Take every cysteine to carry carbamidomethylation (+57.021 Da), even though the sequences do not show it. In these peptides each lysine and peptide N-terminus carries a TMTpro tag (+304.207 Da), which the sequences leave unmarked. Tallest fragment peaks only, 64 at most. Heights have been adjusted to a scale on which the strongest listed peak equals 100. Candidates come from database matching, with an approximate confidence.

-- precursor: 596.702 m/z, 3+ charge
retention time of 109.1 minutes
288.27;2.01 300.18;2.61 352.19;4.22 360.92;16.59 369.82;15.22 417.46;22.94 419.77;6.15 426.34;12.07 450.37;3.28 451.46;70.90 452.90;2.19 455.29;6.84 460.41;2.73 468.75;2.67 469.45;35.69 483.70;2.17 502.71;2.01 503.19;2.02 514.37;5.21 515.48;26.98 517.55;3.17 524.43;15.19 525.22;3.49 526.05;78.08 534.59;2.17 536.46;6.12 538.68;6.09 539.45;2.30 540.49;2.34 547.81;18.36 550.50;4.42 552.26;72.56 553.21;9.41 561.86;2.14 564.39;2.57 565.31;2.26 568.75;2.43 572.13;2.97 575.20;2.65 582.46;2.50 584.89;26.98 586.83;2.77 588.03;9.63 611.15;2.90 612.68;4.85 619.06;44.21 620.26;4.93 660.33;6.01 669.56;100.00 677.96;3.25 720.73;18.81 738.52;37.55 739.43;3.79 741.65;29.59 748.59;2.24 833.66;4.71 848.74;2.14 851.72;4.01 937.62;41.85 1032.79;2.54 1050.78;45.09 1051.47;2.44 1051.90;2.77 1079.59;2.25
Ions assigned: 669.56 -> b9^2, 526.05 -> b7^2, 451.46 -> y1, 1050.78 -> b7, 619.06 -> b8^2, 937.62 -> b6, 738.52 -> y3, 469.45 -> b6^2, 741.65 -> b4, 515.48 -> b2, 369.82 -> y3^2, 524.43 -> y6^2, 426.34 -> y4^2, 833.66 -> y4-H2O, 851.72 -> y4, 739.43 -> y3 13C, 1032.79 -> b7-H2O
Suggested sequence: PLPEPVLWTK - confident
Modified residues: only the fixed ones | Formula: C74[13C]14H140N14[15N]4O20 | Calculated monoisotopic mass: 1787.0842 Da | Matched intensity: 64% | Bonds covered: 6 of 9 | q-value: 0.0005 | Protein match: Cell adhesion molecule 2 (Cadm2, Q8BLQ9) | Residues: 254-263 | Species: Mus musculus

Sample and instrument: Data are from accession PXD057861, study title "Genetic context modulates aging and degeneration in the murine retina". The sample was taken from Mus musculus. Protease for the digest: trypsin. Note that the data were acquired on Orbitrap Eclipse with CID fragmentation. Fragments were measured at unit resolution, so match them within 0.5 m/z.